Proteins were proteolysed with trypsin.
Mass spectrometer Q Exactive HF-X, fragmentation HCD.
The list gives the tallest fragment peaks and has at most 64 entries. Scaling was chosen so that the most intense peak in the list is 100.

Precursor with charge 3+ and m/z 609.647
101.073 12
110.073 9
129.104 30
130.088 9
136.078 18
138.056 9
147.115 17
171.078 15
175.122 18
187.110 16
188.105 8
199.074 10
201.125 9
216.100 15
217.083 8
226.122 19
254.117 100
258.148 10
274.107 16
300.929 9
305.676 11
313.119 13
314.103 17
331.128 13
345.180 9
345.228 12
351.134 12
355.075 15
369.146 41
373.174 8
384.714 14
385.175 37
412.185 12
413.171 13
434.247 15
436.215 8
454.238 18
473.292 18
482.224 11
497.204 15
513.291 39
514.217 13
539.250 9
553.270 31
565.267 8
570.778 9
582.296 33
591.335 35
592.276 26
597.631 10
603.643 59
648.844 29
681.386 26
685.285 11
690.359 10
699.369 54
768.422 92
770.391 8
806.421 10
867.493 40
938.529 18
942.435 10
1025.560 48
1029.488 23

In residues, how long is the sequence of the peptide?
Residue count: 18.

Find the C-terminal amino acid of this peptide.
R, that is, arginine.

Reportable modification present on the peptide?
Yes. Modification entry: deamidation on N6.

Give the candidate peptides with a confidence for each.
QSDVTN(+0.98)GVSAVSAHQAVR
Confidence in the match: 98%
Other candidates: n/a

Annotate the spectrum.
101.073 [a1], 110.073 [imm. H], 175.122 [y1], 187.110 [internal VS], 188.105 [a2], 199.074 [b2-NH3], 201.125 [internal VT], 216.100 [b2], 217.083 [internal TN(+0.98)], 258.148 [internal VSA], 274.107 [internal TN(+0.98)G], 305.676 [y5(2+)], 313.119 [b3-H2O], 314.103 [b3-NH3], 331.128 [b3], 345.180 [internal SAVS], 345.228 [y3], 373.174 [internal VTN(+0.98)G], 384.714 [y7(2+)], 412.185 [b4-H2O], 413.171 [b4-NH3], 434.247 [y8(2+)], 473.292 [y4], 513.291 [y10(2+)], 514.217 [b5-NH3], 591.335 [y12(2+)], 603.643 [precursor-H2O(3+)], 648.844 [y13(2+)], 681.386 [y6], 685.285 [b7-H2O], 690.359 [y14-H2O(2+)], 699.369 [y14(2+)], 768.422 [y7], 806.421 [y16(2+)], 867.493 [y8], 938.529 [y9], 942.435 [b10-H2O], 1025.560 [y10]

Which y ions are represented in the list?
y1, y3, y4, y5, y6, y7, y8, y9, y10, y12, y13, y14 and y16.